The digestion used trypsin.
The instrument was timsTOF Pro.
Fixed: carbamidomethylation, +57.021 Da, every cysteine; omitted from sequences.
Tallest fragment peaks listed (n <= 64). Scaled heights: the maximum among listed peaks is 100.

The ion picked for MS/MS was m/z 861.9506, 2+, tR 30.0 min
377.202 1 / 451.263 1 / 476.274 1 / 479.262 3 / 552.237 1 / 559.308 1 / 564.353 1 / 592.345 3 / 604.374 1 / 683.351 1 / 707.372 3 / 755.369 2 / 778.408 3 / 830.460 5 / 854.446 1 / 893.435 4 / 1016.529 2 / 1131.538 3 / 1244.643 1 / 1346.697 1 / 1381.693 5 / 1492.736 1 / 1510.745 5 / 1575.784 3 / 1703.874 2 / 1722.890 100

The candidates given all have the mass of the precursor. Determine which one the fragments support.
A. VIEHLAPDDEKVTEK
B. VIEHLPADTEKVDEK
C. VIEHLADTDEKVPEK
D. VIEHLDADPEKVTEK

Answer: D
Number of matched b and y ions: 10 for A, 6 for B, 7 for C and 15 for D.

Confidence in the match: 0.99
Peaks accounted for: y3 at 377.202, a4 at 451.263, y4 at 476.274, b4 at 479.262, a5 at 564.353, b5 at 592.345, y5 at 604.374, b6 at 707.372, b7 at 778.408, y7 at 830.460, b8 at 893.435, y9 at 1016.529, y10 at 1131.538, y11 at 1244.643, b12 at 1346.697, y12 at 1381.693, y13-H2O at 1492.736, y13 at 1510.745, parent at 1722.890